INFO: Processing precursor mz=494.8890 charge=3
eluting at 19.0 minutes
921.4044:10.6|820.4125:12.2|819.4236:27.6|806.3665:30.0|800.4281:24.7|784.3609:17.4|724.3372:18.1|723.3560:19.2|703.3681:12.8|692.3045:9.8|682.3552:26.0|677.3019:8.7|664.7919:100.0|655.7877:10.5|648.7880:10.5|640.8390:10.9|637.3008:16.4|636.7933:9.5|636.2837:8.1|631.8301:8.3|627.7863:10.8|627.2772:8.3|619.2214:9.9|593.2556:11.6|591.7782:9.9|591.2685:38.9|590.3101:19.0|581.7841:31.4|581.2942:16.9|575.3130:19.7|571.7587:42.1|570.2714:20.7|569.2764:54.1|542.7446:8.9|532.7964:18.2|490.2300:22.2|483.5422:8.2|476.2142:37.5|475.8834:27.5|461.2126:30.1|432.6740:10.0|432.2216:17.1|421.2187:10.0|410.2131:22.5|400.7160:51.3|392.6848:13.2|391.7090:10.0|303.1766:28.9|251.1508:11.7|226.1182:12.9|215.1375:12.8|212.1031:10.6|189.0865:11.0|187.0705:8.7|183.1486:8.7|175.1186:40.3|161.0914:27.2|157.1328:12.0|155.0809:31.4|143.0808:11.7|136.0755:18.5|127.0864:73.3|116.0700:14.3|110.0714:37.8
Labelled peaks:
| m/z | ion |
|---|---|
| 110.0714 | imm. H |
| 127.0864 | a2 |
| 136.0755 | imm. Y |
| 155.0809 | b2 |
| 175.1186 | y1 |
| 187.0705 | int. GE |
| 212.1031 | b3 |
| 251.1508 | int. HL |
| 303.1766 | y2 |
| 410.2131 | y6++ |
| 432.2216 | y3 |
| 475.8834 | y11+++ |
| 476.2142 | y11+++ 13C |
| 490.2300 | y7++ |
| 569.2764 | y4 |
| 571.7587 | y8++ |
| 627.2772 | y9-H2O++ |
| 636.2837 | y9++ |
| 655.7877 | y10-H2O++ |
| 664.7919 | y10++ |
| 682.3552 | y5 |
| 819.4236 | y6 |
Top candidate: GPGEYC[Carbamidomethyl]HLHEQR [99%]
Modified residues: carbamidomethylation on C6
Elemental formula: C62H91N21O20S
Explained intensity: 50%
Order taken from the database: none

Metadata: Experimental condition: run type: standard. Fragmentation method: HCD. Source: synthetic peptides.